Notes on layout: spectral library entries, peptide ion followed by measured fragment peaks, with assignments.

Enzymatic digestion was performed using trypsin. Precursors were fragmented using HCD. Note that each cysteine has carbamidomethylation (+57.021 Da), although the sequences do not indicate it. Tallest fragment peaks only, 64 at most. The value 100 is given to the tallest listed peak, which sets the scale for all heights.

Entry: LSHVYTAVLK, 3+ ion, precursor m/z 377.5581
84.05 (6) 84.08 (34) [imm(K-NH3)] 86.10 (100) [imm(L/I)] 102.06 (4) 110.07 (22) [imm(H)] 120.08 (16) 127.09 (4) 129.07 (3) 129.10 (33) [y_1-H2O+] 130.09 (18) [y_1-NH3+]
136.08 (20) [imm(Y)] 138.07 (2) 143.12 (14) [internal AV-CO] 145.10 (2) [internal TA-CO] 147.11 (26) [y_1+] 152.08 (2) 157.13 (2) 158.09 (2) 166.06 (2) 167.09 (2)
169.13 (3) 171.11 (4) [internal AV] 171.15 (3) 173.09 (4) [internal TA] 173.13 (3) [a_2+] 175.12 (10) 183.11 (2) [b_2-H2O+] 185.16 (4) 187.14 (3) 195.09 (2)
197.10 (3) [internal SH-CO] 197.13 (2) 201.12 (4) [b_2+] 207.09 (2) [internal SH-H2O] 208.07 (4) 209.14 (4) [internal HV-CO] 213.09 (3) 215.14 (2) 225.10 (22) [internal SH] 237.13 (2) [internal HV]
240.10 (2) 242.19 (3) [y_2-H2O+] 253.09 (2) 258.15 (2) 260.20 (12) [y_2+] 270.11 (2) 272.16 (3) [internal TAV] 286.66 (2) 318.15 (2) 320.17 (4) [b_3-H2O+]
324.17 (9) [internal SHV] 329.19 (2) 335.15 (7) 338.18 (10) [b_3+] 341.15 (2) 359.27 (2) [y_3+] 430.30 (2) [y_4+] 437.25 (2) [b_4+] 450.18 (3) 496.30 (3)
531.35 (2) [y_5+] 570.26 (2) 595.37 (2) 641.30 (2)
Reliability: 99%

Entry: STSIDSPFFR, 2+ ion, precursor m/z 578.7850
84.04 (14) 84.08 (34) 86.10 (100) [imm(L/I)] 87.06 (6) 88.04 (5) [imm(D)] 98.06 (6) 101.07 (6) 102.06 (8) 110.07 (14) 112.09 (4) [imm(R-NH3)]
115.09 (4) 116.07 (22) 120.08 (40) [imm(F)] 127.09 (12) 129.07 (3) 129.10 (36) 130.09 (8) 136.08 (23) 143.08 (12) 143.12 (16)
147.11 (10) 155.08 (3) 155.12 (4) 157.10 (3) 157.13 (6) 158.09 (6) [y_1-NH3+] 159.08 (11) 159.09 (4) 161.09 (12) [a_2+] 171.08 (15) [b_2-H2O+]
171.11 (8) 173.13 (20) 175.12 (30) [y_1+] 183.11 (5) 183.15 (3) 185.13 (5) 185.16 (6) 186.12 (3) 187.07 (23) 189.09 (8) [b_2+]
199.11 (3) 200.14 (3) 201.12 (10) 204.13 (4) 213.09 (3) 228.13 (5) 235.14 (4) 240.10 (9) 242.15 (8) 244.09 (41)
245.13 (4) 258.11 (12) [b_3-H2O+] 285.16 (4) 315.17 (10) 343.16 (8) 373.21 (6) 566.31 (8) [y_4+] 629.37 (13) 653.34 (23) [y_5+] 700.41 (18)
768.37 (15) [y_6+] 813.49 (20) 968.48 (6) [y_8+] 969.47 (3)
Reliability: 99%

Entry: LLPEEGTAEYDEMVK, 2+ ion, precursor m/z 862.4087
120.08 (9) 127.09 (8) 129.10 (29) [y_1-H2O+] 130.09 (21) [y_1-NH3+] 136.08 (20) [imm(Y)] 147.11 (32) [y_1+] 173.09 (5) 173.13 (4) 175.12 (6) 183.11 (6)
199.11 (100) 199.18 (37) [a_2+] 201.09 (10) 201.12 (4) 212.10 (7) 213.09 (4) 227.10 (99) 227.17 (11) [b_2+] 241.08 (4) 245.08 (17)
246.18 (21) [y_2+] 259.09 (5) 261.09 (4) 270.11 (8) 279.10 (12) 284.12 (4) 310.14 (4) 313.15 (5) 316.11 (5) [internal EEG] 328.15 (5)
341.15 (10) 356.14 (35) [internal PEE] 359.16 (6) [internal EGTA] 376.12 (8) [internal DEM] 377.22 (12) [y_3+] 381.14 (6) 390.13 (6) [internal EYD-H2O] 399.15 (6) 408.14 (16) [internal EYD] 413.17 (9) [internal PEEG]
452.18 (6) 470.19 (10) 479.18 (4) [internal AEYD] 488.20 (4) 488.26 (6) [y_4-H2O+] 496.21 (6) 506.27 (16) [y_4+] 519.17 (6) 539.18 (6) [internal YDEM] 567.24 (6)
621.29 (11) [y_5+] 696.29 (5) 714.29 (8) 784.36 (16) [y_6+] 913.40 (5) [y_7+] 974.38 (4) 984.44 (11) [y_8+] 992.37 (5) 1086.48 (5) 1142.50 (11) [y_10+]
1253.54 (4) [y_11-H2O+] 1271.54 (12) [y_11+] 1401.58 (5) 1497.63 (5) [y_13+]
Reliability: 99%